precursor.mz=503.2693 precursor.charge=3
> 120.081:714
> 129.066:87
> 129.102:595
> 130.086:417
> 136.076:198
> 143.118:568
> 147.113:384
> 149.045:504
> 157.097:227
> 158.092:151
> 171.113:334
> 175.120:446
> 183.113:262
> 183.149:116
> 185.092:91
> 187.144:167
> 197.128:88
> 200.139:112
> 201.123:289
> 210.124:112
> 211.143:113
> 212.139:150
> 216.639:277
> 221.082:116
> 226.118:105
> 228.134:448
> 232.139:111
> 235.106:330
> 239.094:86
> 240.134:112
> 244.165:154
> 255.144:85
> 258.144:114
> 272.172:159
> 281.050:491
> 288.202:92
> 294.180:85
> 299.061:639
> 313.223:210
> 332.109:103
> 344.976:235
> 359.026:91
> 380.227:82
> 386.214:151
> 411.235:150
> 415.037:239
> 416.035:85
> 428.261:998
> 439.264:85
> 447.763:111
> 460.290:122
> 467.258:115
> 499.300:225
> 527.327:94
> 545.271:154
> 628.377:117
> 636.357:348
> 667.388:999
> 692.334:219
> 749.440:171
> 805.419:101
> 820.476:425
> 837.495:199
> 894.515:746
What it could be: {"VGSSEDIALHINPR": "high"}
Modifications: none | Molecular formula: C64H106N20O22 | Mass error: +4.6 ppm | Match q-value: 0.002 | Source protein: Galectin-6 (Lgals6, O54891) | Organism: Mus musculus | Neutral mass: 1506.786 Da
Fragment ions:
129.102: a2
157.097: b2
158.092: y1-NH3
175.120: y1
226.118: b3-H2O
255.144: y2-NH3
272.172: y2
386.214: y3
499.300: y4
636.357: y5
749.440: y6
820.476: y7

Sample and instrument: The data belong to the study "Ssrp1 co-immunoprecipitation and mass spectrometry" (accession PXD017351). Derived from Mus musculus. The sample: strain: E14 embryonic stem cells; material: cells; treatment: control: 3HA tag only (empty pCAG-3HA); extract: anti-HA immunoprecipitation. Proteins were subjected to digestion with trypsin. Fragmentation by HCD; spectra measured on Q Exactive.